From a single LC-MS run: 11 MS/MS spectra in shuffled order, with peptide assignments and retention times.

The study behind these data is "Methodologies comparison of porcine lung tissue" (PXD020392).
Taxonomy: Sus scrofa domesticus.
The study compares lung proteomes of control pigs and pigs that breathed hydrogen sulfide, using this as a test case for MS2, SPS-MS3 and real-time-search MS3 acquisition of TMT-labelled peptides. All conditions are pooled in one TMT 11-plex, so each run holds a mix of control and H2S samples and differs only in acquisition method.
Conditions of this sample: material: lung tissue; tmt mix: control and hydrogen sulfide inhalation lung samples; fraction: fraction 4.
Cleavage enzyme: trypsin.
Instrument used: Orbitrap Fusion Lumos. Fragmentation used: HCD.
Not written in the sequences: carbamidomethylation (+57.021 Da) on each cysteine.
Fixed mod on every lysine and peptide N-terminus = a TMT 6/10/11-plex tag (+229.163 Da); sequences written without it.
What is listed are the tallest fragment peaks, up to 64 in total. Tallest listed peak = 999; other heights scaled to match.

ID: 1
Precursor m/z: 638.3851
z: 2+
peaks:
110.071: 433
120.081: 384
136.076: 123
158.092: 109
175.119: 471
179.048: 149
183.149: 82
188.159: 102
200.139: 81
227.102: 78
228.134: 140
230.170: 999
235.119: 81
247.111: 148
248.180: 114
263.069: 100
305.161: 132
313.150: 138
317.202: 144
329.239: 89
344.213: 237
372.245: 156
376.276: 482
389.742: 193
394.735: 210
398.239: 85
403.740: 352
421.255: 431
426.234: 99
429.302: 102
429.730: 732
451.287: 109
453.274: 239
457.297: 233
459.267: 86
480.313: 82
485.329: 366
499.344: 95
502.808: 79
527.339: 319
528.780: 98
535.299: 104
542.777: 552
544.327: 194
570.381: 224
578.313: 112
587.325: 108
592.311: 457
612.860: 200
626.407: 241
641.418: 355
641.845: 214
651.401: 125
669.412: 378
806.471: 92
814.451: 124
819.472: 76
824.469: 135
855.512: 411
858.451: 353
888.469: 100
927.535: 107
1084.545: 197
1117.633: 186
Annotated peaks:
* 175.119 = y1
* 421.255 = y3
* 819.472 = y7
* 344.213 = b1
* 457.297 = b2
* 570.381 = b3
* 641.418 = b4
* 855.512 = b6
* 158.092 = y1-NH3
* 305.161 = y2-NH3
* 429.302 = a2
* 120.081 = immonium F
* 230.170 = tag ion
Leading candidate: NLLAVDVFR (0.99)
Another precursor seems to contribute: SPLVM[+15.9949]DVLNIQGVQR/3 at m/z 638.69, with y4 459.267, b3 527.339, y5 587.325, b4 626.407, y7 814.451, b6 888.469, y8 927.535
Retention time: 139.6 min

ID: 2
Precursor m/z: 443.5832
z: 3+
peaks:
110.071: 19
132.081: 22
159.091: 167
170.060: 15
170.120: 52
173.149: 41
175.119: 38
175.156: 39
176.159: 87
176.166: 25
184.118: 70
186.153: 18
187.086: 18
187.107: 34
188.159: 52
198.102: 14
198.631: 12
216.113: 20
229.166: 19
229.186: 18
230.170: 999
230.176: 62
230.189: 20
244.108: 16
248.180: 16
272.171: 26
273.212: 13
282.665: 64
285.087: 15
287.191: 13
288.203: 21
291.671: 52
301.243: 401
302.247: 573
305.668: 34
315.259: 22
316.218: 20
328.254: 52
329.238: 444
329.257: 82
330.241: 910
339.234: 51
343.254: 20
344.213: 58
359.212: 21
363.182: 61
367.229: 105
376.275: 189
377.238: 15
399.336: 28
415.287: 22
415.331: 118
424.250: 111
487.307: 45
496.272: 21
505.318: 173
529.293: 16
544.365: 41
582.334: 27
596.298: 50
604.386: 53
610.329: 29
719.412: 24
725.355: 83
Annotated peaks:
* 376.275 = y1
* 505.318 = y2
* 604.386 = y3
* 719.412 = y4
* 367.229 = b1
* 184.118 = b1(2+)
* 424.250 = b2
* 610.329 = b3
* 305.668 = b3(2+)
* 725.355 = b4
* 363.182 = b4(2+)
* 487.307 = y2-H2O
* 339.234 = a1
* 582.334 = a3
* 110.071 = immonium H
* 159.091 = immonium W
* 230.170 = tag ion
Leading candidate: HGWDVEK (0.99)
Retention time: 71.0 min

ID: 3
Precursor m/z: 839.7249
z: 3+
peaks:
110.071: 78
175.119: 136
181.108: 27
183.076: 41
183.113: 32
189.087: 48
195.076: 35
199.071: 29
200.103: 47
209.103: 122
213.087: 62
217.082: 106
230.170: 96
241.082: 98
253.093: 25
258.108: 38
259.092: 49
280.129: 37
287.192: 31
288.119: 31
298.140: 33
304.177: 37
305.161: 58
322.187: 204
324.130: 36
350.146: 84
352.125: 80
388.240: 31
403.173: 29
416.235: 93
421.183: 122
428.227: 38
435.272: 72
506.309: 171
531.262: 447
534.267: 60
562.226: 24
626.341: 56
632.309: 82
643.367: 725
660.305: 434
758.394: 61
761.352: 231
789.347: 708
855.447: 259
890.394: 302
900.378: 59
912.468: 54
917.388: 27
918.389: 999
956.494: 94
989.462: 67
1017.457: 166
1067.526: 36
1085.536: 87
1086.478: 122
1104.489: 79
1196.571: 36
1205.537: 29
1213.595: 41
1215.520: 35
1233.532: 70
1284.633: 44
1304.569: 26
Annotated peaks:
* 175.119 = y1
* 322.187 = y2
* 435.272 = y3
* 506.309 = y4
* 643.367 = y5
* 758.394 = y6
* 855.447 = y7
* 428.227 = y7(2+)
* 956.494 = y8
* 1085.536 = y9
* 1213.595 = y10
* 1284.633 = y11
* 287.192 = b1
* 416.235 = b2
* 531.262 = b3
* 660.305 = b4
* 789.347 = b5
* 918.389 = b6
* 1017.457 = b7
* 1104.489 = b8
* 1233.532 = b9
* 1304.569 = b10
* 304.177 = y2-H2O
* 305.161 = y2-NH3
* 626.341 = y5-NH3
* 1067.526 = y9-H2O
* 534.267 = y9-H2O(2+)
* 1196.571 = y10-NH3
* 900.378 = b6-H2O
* 1086.478 = b8-H2O
* 1215.520 = b9-H2O
* 388.240 = a2
* 632.309 = a4
* 761.352 = a5
* 890.394 = a6
* 989.462 = a7
* 1205.537 = a9
* 181.108 = int. HA-CO
* 189.087 = int. SE-CO
* 199.071 = int. SE-H2O
* 200.103 = int. AQ
* 209.103 = int. HA
* 213.087 = int. PD
* 217.082 = int. SE
* 241.082 = int. EE-H2O
* 253.093 = int. DH
* 258.108 = int. QE
* 259.092 = int. EE
* 288.119 = int. SEA
* 324.130 = int. DHA
* 350.146 = int. PDH
* 421.183 = int. PDHA
* 110.071 = immonium H
* 230.170 = tag ion
Leading candidate: GEDEEEVSEAQETPDHAIFR (0.99)
Retention time: 99.6 min

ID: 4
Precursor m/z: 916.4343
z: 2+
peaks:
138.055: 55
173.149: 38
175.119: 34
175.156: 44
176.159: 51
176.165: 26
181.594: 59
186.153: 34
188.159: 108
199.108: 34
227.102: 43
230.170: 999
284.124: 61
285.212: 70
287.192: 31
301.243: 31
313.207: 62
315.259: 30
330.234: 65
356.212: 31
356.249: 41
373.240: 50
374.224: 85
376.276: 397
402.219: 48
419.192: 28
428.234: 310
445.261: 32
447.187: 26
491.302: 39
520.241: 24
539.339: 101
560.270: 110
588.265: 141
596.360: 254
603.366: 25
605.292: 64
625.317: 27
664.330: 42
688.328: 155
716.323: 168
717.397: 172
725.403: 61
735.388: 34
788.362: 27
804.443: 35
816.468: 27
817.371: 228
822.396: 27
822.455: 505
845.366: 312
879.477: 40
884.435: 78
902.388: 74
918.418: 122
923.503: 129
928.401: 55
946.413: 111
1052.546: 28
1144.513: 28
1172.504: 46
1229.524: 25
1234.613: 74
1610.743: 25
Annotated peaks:
* 376.276 = y1
* 539.339 = y2
* 596.360 = y3
* 725.403 = y4
* 822.455 = y5
* 923.503 = y6
* 1052.546 = y7
* 804.443 = y5-H2O
* 428.234 = b2-CH4SO
* 588.265 = b3-CH4SO
* 716.323 = b4-CH4SO
* 845.366 = b5-CH4SO
* 946.413 = b6-CH4SO
* 1172.504 = b8-CH4SO
* 1229.524 = b9-CH4SO
* 884.435 = precursor-CH4SO(2+)
* 284.124 = int. PEG
* 447.187 = int. PEGY
* 230.170 = tag ion
Leading candidate: M[+15.9949]DCQETPEGYK (0.99)
Retention time: 69.7 min

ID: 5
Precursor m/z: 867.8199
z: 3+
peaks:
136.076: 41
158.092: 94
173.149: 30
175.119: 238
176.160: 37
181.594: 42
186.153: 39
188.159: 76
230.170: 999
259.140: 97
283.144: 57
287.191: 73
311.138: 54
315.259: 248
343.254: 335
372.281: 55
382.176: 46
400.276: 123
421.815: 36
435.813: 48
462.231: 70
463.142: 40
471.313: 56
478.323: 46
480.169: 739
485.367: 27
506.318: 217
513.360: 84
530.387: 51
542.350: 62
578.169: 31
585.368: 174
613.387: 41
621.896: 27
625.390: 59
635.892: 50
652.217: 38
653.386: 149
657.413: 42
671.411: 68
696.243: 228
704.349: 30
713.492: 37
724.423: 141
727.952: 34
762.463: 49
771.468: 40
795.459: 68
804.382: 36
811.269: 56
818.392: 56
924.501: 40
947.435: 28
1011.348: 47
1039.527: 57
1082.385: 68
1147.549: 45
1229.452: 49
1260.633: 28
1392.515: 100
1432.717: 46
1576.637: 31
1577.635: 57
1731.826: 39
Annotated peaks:
* 175.119 = y1
* 704.349 = y6
* 818.392 = y7
* 947.435 = y8
* 1147.549 = y10
* 1260.633 = y11
* 1432.717 = y13
* 1731.826 = y16
* 287.191 = b1
* 400.276 = b2
* 513.360 = b3
* 435.813 = b4(2+)
* 585.368 = b7(2+)
* 635.892 = b8(2+)
* 671.411 = b9(2+)
* 727.952 = b10(2+)
* 771.468 = b11(2+)
* 158.092 = y1-NH3
* 762.463 = b11-H2O(2+)
* 372.281 = a2
* 485.367 = a3
* 542.350 = int. KPS
* 230.170 = tag ion
Leading candidate: GLLKPSDTALSLENCAQVAR (0.99)
Retention time: 123.7 min

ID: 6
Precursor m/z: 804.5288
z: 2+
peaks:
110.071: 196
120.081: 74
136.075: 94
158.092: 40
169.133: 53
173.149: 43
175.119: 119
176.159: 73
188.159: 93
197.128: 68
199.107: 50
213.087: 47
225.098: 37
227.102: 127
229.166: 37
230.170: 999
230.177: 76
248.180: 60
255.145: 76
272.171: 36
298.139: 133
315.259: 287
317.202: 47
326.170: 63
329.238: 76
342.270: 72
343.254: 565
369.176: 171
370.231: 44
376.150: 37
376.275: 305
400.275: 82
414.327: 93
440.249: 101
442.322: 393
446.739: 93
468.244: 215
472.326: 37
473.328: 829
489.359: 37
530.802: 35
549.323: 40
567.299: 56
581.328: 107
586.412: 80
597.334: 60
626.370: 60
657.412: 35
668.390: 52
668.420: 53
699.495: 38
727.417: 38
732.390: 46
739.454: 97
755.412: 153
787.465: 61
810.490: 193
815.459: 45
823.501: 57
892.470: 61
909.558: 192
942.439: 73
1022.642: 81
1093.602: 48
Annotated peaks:
* 376.275 = y1
* 473.328 = y2
* 586.412 = y3
* 699.495 = y4
* 343.254 = b1
* 442.322 = b2
* 668.420 = b4
* 739.454 = b5
* 810.490 = b6
* 909.558 = b7
* 1022.642 = b8
* 315.259 = a1
* 414.327 = a2
* 169.133 = int. VP-CO
* 197.128 = int. VP
* 199.107 = int. PE-CO
* 227.102 = int. PE
* 298.139 = int. PEA
* 326.170 = int. VPE
* 369.176 = int. PEAA
* 468.244 = int. PEAAV
* 581.328 = int. PEAAVI
* 230.170 = tag ion
Leading candidate: IVPEAAVIIPK (0.99)
Retention time: 137.6 min

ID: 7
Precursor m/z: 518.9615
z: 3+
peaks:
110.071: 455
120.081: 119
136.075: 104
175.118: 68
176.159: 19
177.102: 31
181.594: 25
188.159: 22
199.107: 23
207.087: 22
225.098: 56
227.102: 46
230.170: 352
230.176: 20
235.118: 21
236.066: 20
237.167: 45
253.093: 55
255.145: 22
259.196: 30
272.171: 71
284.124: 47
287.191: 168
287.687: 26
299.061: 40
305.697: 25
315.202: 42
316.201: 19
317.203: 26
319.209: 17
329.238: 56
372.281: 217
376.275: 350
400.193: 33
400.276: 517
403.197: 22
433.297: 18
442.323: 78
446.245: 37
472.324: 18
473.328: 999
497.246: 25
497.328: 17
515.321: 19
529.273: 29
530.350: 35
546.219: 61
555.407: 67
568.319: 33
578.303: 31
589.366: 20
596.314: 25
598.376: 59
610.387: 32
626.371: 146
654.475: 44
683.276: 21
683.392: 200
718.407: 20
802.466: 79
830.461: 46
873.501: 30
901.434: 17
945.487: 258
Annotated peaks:
* 376.275 = y1
* 473.328 = y2
* 237.167 = y2(2+)
* 610.387 = y3
* 305.697 = y3(2+)
* 578.303 = y8(2+)
* 287.191 = b1
* 400.276 = b2
* 497.328 = b3
* 626.371 = b4
* 683.392 = b5
* 830.461 = b6
* 945.487 = b7
* 259.196 = a1
* 372.281 = a2
* 598.376 = a4
* 802.466 = a6
* 199.107 = int. PE-CO
* 225.098 = int. DH-CO
* 227.102 = int. PE
* 235.118 = int. HP
* 253.093 = int. DH
* 284.124 = int. PEG
* 546.219 = int. PEGFD
* 683.276 = int. PEGFDH
* 110.071 = immonium H
* 120.081 = immonium F
* 230.170 = tag ion
Leading candidate: GLPEGFDHPK (0.99)
Retention time: 87.6 min

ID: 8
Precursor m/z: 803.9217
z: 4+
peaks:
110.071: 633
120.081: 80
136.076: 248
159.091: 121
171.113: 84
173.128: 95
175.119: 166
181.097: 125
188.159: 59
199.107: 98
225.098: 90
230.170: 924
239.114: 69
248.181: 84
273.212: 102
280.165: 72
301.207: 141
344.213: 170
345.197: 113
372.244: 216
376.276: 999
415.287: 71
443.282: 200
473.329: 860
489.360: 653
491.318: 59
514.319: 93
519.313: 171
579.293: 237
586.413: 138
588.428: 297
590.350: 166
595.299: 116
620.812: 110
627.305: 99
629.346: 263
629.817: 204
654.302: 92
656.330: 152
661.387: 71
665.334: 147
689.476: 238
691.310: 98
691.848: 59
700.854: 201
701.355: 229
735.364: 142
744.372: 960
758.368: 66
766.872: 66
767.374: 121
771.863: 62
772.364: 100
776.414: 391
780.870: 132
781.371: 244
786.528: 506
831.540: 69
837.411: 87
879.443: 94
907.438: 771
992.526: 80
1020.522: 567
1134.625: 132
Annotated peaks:
* 376.276 = y1
* 489.360 = y2
* 588.428 = y3
* 689.476 = y4
* 786.528 = y5
* 344.213 = b1
* 443.282 = b2
* 514.319 = b3
* 629.346 = b4
* 744.372 = b5
* 907.438 = b6
* 1020.522 = b7
* 579.293 = b8(2+)
* 629.817 = b9(2+)
* 665.334 = b10(2+)
* 700.854 = b11(2+)
* 780.870 = b12(2+)
* 837.411 = b13(2+)
* 620.812 = b9-H2O(2+)
* 656.330 = b10-H2O(2+)
* 691.848 = b11-H2O(2+)
* 771.863 = b12-H2O(2+)
* 772.364 = b12-NH3(2+)
* 415.287 = a2
* 879.443 = a6
* 992.526 = a7
* 171.113 = int. VA
* 181.097 = int. PT-H2O
* 199.107 = int. PT
* 225.098 = int. HS
* 239.114 = int. HT
* 110.071 = immonium H
* 136.076 = immonium Y
* 230.170 = tag ion
* 701.355 = b11(2+) 13C
* 781.371 = b12(2+) 13C
Leading candidate: NVADDYIHTAACLHSLASEEPTVIK (0.99)
Another precursor seems to contribute: AAFAADMILPK/2 at m/z 803.48, with b2 372.244, y2 473.329, b3 519.313, y3 586.413, b4 590.350, b5 661.387, b6 776.414
Retention time: 140.8 min

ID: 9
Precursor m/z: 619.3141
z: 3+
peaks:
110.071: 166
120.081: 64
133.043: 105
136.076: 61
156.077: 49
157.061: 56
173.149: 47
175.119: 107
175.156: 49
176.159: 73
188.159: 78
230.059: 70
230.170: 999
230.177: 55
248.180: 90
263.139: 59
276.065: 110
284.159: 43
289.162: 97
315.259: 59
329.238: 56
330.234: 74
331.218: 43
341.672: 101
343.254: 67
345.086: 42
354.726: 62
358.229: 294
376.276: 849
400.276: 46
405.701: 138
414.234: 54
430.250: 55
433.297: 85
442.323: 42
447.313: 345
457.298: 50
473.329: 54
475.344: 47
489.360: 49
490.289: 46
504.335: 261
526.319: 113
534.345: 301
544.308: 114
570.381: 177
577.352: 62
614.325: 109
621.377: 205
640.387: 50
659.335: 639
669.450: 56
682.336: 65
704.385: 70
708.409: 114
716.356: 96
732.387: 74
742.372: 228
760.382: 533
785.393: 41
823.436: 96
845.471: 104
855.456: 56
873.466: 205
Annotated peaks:
* 376.276 = y1
* 447.313 = y2
* 534.345 = y3
* 621.377 = y4
* 708.409 = y5
* 823.436 = y6
* 358.229 = b1
* 544.308 = b2
* 659.335 = b3
* 760.382 = b4
* 873.466 = b5
* 742.372 = b4-H2O
* 855.456 = b5-H2O
* 330.234 = a1
* 732.387 = a4
* 845.471 = a5
* 276.065 = int. CD
* 133.043 = immonium C(cam)
* 230.170 = tag ion
Leading candidate: QWDTLCDSSSAK (0.99)
Retention time: 105.4 min

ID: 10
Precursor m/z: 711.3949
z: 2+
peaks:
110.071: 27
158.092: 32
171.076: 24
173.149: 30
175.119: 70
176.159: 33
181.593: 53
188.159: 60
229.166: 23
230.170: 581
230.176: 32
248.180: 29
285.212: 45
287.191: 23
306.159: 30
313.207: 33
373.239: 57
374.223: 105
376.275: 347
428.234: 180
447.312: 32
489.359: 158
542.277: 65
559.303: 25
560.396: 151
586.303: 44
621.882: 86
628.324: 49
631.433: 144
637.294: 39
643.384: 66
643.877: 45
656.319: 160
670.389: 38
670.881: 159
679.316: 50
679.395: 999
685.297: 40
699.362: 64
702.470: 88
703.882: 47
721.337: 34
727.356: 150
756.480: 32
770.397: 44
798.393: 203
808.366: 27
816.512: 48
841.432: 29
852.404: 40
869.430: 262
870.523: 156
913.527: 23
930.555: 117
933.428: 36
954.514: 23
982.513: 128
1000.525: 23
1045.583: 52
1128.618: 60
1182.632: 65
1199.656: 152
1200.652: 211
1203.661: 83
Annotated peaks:
* 376.275 = y1
* 489.359 = y2
* 560.396 = y3
* 631.433 = y4
* 702.470 = y5
* 816.512 = y6
* 930.555 = y7
* 1045.583 = y8
* 933.428 = b7
* 913.527 = y7-NH3
* 428.234 = b2-CH4SO
* 542.277 = b3-CH4SO
* 656.319 = b4-CH4SO
* 727.356 = b5-CH4SO
* 798.393 = b6-CH4SO
* 869.430 = b7-CH4SO
* 982.513 = b8-CH4SO
* 679.395 = precursor-CH4SO(2+)
* 230.170 = tag ion
Leading candidate: M[+15.9949]DNNAAAIK (0.99)
Retention time: 57.9 min

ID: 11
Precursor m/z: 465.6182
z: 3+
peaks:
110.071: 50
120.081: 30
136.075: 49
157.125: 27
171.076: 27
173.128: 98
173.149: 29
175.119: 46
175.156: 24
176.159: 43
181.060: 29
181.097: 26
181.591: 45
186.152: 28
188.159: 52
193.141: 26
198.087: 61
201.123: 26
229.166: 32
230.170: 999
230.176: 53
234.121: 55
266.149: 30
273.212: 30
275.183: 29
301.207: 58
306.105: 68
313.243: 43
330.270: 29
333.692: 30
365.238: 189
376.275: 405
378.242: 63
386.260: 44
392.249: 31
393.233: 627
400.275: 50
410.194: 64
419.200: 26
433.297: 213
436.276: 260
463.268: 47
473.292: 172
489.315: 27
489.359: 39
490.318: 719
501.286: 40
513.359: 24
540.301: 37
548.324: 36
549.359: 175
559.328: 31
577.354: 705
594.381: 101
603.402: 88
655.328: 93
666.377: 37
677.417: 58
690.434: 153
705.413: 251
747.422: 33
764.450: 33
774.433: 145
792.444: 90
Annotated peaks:
* 376.275 = y1
* 490.318 = y2
* 603.402 = y3
* 690.434 = y4
* 393.233 = b1
* 577.354 = b3
* 705.413 = b4
* 792.444 = b5
* 473.292 = y2-NH3
* 774.433 = b5-H2O
* 365.238 = a1
* 436.276 = a2
* 549.359 = a3
* 677.417 = a4
* 764.450 = a5
* 173.128 = int. SL-CO
* 201.123 = int. SL
* 136.075 = immonium Y
* 230.170 = tag ion
Leading candidate: YAIQSLNK (0.99)
Retention time: 99.3 min